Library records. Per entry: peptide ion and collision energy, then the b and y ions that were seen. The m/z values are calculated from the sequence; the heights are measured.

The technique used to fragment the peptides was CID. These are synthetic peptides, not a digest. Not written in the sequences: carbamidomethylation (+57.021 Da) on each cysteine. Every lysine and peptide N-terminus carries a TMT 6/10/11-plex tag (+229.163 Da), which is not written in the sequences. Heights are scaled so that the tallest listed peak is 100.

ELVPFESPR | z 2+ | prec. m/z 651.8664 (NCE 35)
```
- 272.172 [6] y2
- 359.204 [74] y3
- 416.222 [1] y7 2+
- 472.297 [55] b2
- 488.246 [4] y4
- 571.365 [100] b3
- 635.315 [12] y5
- 668.418 [1] b4
- 732.367 [86] y6
- 815.486 [12] b5
- 831.436 [35] y7
- 944.529 [89] b6
- 1031.561 [20] b7
- 1128.614 [9] b8
```

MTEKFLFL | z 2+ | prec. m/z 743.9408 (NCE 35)
```
- 361.211 [5] b1
- 462.258 [2] b2
- 474.783 [9] b4 2+
- 548.317 [46] b5 2+
- 591.301 [33] b3
- 604.859 [100] b6 2+
- 678.393 [57] b7 2+
- 896.581 [8] y5
- 948.559 [2] b4
- 1025.623 [3] y6
- 1095.627 [1] b5
- 1126.671 [10] y7
- 1208.711 [1] b6
```

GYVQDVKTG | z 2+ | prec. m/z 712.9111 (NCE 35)
```
- 287.192 [7] b1
- 450.255 [19] b2
- 488.287 [1] y7 2+
- 534.345 [18] y3
- 549.323 [19] b3
- 624.871 [60] b7 2+
- 633.413 [93] y4
- 675.395 [14] b8 2+
- 677.382 [16] b4
- 748.440 [13] y5
- 792.409 [100] b5
- 876.499 [18] y6
- 891.477 [13] b6
- 975.567 [16] y7
- 1138.631 [6] y8
- 1248.735 [1] b7
```

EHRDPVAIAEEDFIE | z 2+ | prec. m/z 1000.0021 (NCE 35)
```
- 359.213 [3] b1
- 496.272 [2] b2
- 517.783 [4] b7 2+
- 574.325 [9] b8 2+
- 609.843 [9] b9 2+
- 652.373 [3] b3
- 674.365 [12] b10 2+
- 738.886 [8] b11 2+
- 752.370 [1] y13 2+
- 767.400 [29] b4
- 796.399 [100] b12 2+
- 820.899 [2] y14 2+
- 852.362 [1] y7
- 864.453 [2] b5
- 869.934 [56] b13 2+
- 926.476 [45] b14 2+
- 963.521 [7] b6
- 965.446 [2] y8
- 1034.558 [5] b7
- 1147.642 [8] b8
- 1218.679 [3] b9
- 1232.604 [4] y11
- 1347.631 [2] y12
- 1640.792 [3] y14
```

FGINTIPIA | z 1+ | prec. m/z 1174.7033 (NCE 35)
```
- 377.239 [2] b1
- 434.260 [4] b2
- 547.344 [9] b3
- 661.387 [11] b4
- 762.435 [47] b5
- 875.519 [100] b6
- 972.572 [2] b7
- 1085.656 [5] b8
```

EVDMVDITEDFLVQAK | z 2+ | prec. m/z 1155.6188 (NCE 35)
```
- 359.213 [9] b1
- 376.276 [12] y1
- 447.313 [18] y2
- 458.281 [9] b2
- 573.308 [76] b3
- 575.371 [30] y3
- 674.440 [22] y4
- 704.349 [29] b4
- 787.524 [15] y5
- 803.417 [27] b5
- 803.948 [12] y12 2+
- 918.444 [100] b6
- 926.982 [4] y14 2+
- 934.592 [53] y6
- 976.516 [1] y15 2+
- 1031.528 [39] b7
- 1049.619 [22] y7
- 1132.576 [15] b8
- 1178.662 [12] y8
- 1261.618 [16] b9
- 1279.710 [44] y9
- 1376.645 [49] b10
- 1392.794 [55] y10
- 1507.821 [39] y11
- 1523.714 [14] b11
- 1606.889 [10] y12
- 1636.798 [21] b12
- 1735.866 [21] b13
- 1737.929 [45] y13
- 1852.956 [7] y14
- 1863.925 [10] b14
- 1934.962 [8] b15
- 1952.025 [3] y15
```